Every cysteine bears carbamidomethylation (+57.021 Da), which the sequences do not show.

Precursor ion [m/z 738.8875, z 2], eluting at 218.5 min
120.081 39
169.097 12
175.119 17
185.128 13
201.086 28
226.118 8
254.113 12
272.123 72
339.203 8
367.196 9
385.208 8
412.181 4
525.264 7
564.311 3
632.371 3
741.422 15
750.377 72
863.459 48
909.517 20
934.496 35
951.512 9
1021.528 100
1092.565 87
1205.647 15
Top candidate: EAALASALGEFIER
P(correct): 99%
PTMs: none
Chemical formula: C65H105N17O22
Monoisotopic mass: 1475.7620 Da
Precursor error: -1.1 ppm
Explained intensity: 88%
Protein match: Cofactor of beta-methylthiolation of ribosomal protein S12 (ycaO, Q88GU7)
Protein positions: 210-223
Observed mass: 1475.760 Da
Residues whose order the peaks leave open: E1-A2, G9-E10, F11-E13
Ion assignments:
1021.528  y9
1092.565  y10
272.123  b3
750.377  y6
863.459  y7
120.081  immonium F
934.496  y8
201.086  b2
175.119  y1
1205.647  y11
185.128  AL internal
254.113  b3-H2O
367.196  b4-H2O
385.208  b4
525.264  b6-H2O
564.311  y4

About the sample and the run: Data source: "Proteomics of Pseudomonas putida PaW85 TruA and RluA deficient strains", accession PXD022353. The sample is from Pseudomonas putida KT2440. Experimental condition: strain: PaW85 (KT2440 isogenic); material: whole cells; genotype: truA deletion; medium: M9 glucose + casamino acids; time: mid-log phase. Digest: trypsin. Instrument: LTQ Orbitrap XL.